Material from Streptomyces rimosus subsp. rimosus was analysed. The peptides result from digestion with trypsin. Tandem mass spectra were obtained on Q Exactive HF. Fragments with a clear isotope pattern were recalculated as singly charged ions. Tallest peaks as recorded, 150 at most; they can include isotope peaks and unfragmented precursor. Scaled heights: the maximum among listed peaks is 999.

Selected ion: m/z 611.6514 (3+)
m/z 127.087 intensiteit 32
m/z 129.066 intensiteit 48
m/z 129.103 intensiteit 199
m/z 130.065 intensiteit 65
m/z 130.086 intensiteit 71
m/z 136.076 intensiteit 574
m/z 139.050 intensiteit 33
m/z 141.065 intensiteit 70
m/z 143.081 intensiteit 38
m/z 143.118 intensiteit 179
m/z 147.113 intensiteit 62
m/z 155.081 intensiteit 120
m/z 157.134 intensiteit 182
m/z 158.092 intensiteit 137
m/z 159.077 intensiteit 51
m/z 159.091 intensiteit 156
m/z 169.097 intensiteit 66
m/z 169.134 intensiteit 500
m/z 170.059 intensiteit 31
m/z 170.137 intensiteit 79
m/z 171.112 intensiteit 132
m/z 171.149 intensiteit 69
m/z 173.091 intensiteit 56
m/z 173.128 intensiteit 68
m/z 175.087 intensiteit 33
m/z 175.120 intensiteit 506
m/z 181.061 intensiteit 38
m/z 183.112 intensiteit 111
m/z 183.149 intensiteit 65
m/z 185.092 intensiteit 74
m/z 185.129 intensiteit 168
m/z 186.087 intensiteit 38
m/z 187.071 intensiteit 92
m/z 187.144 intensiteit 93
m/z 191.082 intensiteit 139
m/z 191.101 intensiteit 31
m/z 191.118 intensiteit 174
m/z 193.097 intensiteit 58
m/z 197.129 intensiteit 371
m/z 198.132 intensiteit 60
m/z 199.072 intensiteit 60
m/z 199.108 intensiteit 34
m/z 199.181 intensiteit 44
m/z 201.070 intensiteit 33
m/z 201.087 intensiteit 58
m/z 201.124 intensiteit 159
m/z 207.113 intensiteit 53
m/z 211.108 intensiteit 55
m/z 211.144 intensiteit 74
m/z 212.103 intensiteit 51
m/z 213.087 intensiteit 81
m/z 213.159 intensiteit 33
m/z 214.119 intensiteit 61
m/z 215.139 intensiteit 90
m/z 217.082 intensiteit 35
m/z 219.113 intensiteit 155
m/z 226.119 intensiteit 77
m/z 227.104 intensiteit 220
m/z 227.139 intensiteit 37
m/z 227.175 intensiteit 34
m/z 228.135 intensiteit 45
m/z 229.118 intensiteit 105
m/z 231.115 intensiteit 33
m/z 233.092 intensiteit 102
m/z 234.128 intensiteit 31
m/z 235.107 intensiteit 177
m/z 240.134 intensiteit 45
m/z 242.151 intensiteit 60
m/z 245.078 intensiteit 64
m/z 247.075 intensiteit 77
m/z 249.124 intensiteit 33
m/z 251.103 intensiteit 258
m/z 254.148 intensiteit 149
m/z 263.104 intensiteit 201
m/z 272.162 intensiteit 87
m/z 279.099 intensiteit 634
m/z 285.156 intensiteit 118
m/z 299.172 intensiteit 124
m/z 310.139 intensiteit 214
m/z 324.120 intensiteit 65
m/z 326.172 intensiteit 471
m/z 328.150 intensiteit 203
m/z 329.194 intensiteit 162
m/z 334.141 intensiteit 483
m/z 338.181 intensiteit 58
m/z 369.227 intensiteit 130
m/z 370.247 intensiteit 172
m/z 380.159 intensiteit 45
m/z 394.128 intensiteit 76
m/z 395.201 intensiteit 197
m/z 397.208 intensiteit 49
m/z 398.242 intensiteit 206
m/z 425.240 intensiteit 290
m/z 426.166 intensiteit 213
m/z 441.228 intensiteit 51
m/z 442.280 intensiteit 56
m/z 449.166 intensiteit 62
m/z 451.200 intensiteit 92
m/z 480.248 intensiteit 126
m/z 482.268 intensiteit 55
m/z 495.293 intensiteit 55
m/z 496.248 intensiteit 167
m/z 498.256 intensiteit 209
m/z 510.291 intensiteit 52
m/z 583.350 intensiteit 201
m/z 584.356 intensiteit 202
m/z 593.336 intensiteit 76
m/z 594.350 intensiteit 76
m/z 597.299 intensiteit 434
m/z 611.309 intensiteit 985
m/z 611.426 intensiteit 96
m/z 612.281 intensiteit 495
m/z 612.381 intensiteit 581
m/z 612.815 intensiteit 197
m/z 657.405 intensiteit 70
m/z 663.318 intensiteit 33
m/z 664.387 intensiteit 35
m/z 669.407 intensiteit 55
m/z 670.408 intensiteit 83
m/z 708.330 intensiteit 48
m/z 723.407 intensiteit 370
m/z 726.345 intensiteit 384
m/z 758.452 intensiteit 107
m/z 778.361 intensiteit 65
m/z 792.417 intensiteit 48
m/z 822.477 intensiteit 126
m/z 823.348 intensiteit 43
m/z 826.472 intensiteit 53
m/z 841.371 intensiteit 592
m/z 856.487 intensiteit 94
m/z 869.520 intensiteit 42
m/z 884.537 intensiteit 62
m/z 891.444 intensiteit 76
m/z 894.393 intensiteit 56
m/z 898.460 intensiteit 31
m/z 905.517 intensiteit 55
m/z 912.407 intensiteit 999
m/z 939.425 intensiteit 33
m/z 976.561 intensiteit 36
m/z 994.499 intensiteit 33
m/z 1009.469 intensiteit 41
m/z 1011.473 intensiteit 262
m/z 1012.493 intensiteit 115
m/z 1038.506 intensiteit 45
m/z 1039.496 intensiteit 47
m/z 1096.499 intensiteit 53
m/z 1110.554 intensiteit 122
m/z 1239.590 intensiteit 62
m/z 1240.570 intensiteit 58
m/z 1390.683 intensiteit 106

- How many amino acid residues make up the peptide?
  Its length is 18 residues.

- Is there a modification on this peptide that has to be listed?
  No modification to report.

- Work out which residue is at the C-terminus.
  Arginine, R.

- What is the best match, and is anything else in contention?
  1. LAGGVPVEVVADETTGYR: 99%

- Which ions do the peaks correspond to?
  * 136.08 = imm(Y)
* 157.13 = a_2
* 158.09 = y_1-NH3
* 175.12 = y_1
* 185.13 = b_2
* 186.09 = int(AGG)
* 214.12 = int(GGV)
* 242.15 = b_3
* 285.16 = int(AGGV)
* 299.17 = b_4
* 326.17 = int(PVE)
* 338.18 = y_2
* 370.25 = a_5
* 395.20 = y_3
* 398.24 = b_5
* 425.24 = int(VPVE)
* 495.29 = b_6
* 496.25 = y_4
* 597.30 = y_5
* 708.33 = y_6-H2O
* 723.41 = b_8
* 726.35 = y_6
* 822.48 = b_9
* 823.35 = y_7-H2O
* 841.37 = y_7
* 894.39 = y_8-H2O
* 912.41 = y_8
* 1011.47 = y_9
* 1110.55 = y_10
* 1239.59 = y_11

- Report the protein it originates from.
  Aminotransferase (SRIMR7_22210, A0ABY3Z8T3), residues 149 to 166.

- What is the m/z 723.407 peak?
  m/z 723.407 represents b_8, namely the first 8 residues (LAGGVPVE), charge 1+.